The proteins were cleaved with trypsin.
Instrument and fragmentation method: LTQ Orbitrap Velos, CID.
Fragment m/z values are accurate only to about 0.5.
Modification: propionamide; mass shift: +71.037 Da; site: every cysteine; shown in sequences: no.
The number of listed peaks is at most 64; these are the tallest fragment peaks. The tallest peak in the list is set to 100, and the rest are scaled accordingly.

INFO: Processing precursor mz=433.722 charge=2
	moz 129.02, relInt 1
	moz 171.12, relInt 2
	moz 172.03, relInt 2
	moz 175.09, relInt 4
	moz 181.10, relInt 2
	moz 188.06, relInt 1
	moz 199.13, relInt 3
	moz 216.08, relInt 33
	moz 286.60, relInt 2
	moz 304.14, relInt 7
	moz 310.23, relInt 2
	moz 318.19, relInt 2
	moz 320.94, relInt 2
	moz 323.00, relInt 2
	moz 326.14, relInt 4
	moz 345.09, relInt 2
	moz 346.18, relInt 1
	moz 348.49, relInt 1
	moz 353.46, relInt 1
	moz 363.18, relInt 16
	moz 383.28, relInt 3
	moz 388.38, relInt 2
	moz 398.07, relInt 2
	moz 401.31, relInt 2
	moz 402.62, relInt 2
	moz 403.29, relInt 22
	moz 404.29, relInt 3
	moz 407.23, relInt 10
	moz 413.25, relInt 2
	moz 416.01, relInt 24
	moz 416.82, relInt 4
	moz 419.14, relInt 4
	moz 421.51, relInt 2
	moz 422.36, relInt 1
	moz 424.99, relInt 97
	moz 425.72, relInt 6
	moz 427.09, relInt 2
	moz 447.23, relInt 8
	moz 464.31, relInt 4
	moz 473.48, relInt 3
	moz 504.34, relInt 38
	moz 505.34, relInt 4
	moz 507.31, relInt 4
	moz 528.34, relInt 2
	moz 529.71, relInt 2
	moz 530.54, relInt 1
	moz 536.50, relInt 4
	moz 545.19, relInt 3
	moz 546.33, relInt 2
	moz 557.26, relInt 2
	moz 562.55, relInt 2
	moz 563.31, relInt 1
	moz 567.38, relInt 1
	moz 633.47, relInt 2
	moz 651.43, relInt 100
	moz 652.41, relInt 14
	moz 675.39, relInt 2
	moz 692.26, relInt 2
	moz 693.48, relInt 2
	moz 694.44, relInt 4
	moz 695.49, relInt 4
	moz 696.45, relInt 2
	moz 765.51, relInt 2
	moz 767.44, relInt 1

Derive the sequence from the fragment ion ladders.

The precursor, m/z 433.722 with charge state 2+, has neutral mass 865.429 Da.

y series read C-terminus first; origin at water plus a proton (19.018):
y1 175.09: +156.07 = R
y2 304.14: +129.05 = E
y3 403.29: +99.15 = V
y4 504.34: +101.05 = T
y5 651.43: +147.09 = F
y6 765.51: +114.08 = N
Beyond the last y ion, up to the whole peptide (MH+): 100.93 = T

b series, read from the N-terminus, starting from a proton (1.007):
b2 216.08: +215.07 = a gap that could be K/Q + S, or N + T
b3 363.18: +147.10 = F
b4 464.31: +101.13 = T
Subtract the last b ion from the whole peptide (MH+, less water): 384.12 = residues left unassigned

The match is TNFTVER (calculated mass 865.429 Da).

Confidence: 99%
Labelled peaks:
m/z 175.09: y1 +R
m/z 304.14: y2 +E
m/z 403.29: y3 +V
m/z 504.34: y4 +T
m/z 651.43: y5 +F
m/z 765.51: y6 +N
m/z 383.28: y6^2+
m/z 216.08: b2 +TN
m/z 363.18: b3 +F
m/z 464.31: b4 +T
m/z 633.47: y5-H2O
m/z 199.13: b2-NH3
m/z 447.23: b4-NH3
m/z 545.19: b5-H2O
m/z 424.99: prec-H2O^2+
m/z 404.29: y3 isotope
m/z 505.34: y4 isotope
m/z 652.41: y5 isotope